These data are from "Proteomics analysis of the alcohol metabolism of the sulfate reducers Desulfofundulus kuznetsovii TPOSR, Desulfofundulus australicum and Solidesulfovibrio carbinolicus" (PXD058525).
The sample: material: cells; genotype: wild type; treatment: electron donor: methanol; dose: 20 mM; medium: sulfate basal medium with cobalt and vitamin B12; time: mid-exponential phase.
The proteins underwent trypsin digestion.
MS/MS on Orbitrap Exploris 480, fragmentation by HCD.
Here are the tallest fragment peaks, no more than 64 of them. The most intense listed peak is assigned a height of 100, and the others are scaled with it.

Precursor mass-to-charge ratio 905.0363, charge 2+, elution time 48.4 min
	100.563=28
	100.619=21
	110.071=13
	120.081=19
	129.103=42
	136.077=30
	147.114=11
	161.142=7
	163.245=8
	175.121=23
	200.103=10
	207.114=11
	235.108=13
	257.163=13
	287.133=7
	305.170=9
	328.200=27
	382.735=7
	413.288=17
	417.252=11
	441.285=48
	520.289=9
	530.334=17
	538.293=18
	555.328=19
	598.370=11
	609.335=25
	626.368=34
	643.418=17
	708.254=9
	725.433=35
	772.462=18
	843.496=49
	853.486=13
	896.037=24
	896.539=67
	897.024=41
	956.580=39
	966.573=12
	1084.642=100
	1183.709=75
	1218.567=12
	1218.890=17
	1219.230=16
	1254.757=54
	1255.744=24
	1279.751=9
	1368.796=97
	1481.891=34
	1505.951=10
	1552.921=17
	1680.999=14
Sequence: KGAALNAVQIAELLLER
Probability correct: 99%
Runners-up: none found
Modified residues: none
Chemical formula: C80H141N23O24
Theoretical neutral mass: 1808.0520 Da
Share of listed intensity explained: 73%
Cleavages seen: 14 of 16
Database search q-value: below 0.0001
Protein: Aspartate-semialdehyde dehydrogenase (asd, A0A4P6HNH1)
Protein positions: 320-336
Residues the ladder does not order: G2-A3, L15-E16
Explained peaks:
	100.563=28 unknown
	100.619=21 unknown
	110.071=13 unknown
	120.081=19 unknown
	129.103=42 unknown
	136.077=30 unknown
	147.114=11 unknown
	161.142=7 unknown
	163.245=8 unknown
	175.121=23 y(1)
	200.103=10 internal GAA
	207.114=11 unknown
	235.108=13 unknown
	257.163=13 b(3)
	287.133=7 y(2)-NH3
	305.170=9 unknown
	328.200=27 b(4)
	382.735=7 unknown
	413.288=17 a(5)
	417.252=11 y(3)
	441.285=48 b(5)
	520.289=9 unknown
	530.334=17 y(4)
	538.293=18 b(6)-NH3
	555.328=19 b(6)
	598.370=11 a(7)
	609.335=25 b(7)-NH3
	626.368=34 b(7)
	643.418=17 y(5)
	708.254=9 unknown
	725.433=35 b(8)
	772.462=18 y(6)
	843.496=49 y(7)
	853.486=13 b(9)
	896.037=24 prec-H2O^2+
	896.539=67 prec-NH3^2+
	897.024=41 unknown
	956.580=39 y(8)
	966.573=12 b(10)
	1084.642=100 y(9)
	1183.709=75 y(10)
	1218.567=12 unknown
	1218.890=17 unknown
	1219.230=16 unknown
	1254.757=54 y(11)
	1255.744=24 unknown
	1279.751=9 b(13)
	1368.796=97 y(12)
	1481.891=34 y(13)
	1505.951=10 unknown
	1552.921=17 y(14)
	1680.999=14 y(16)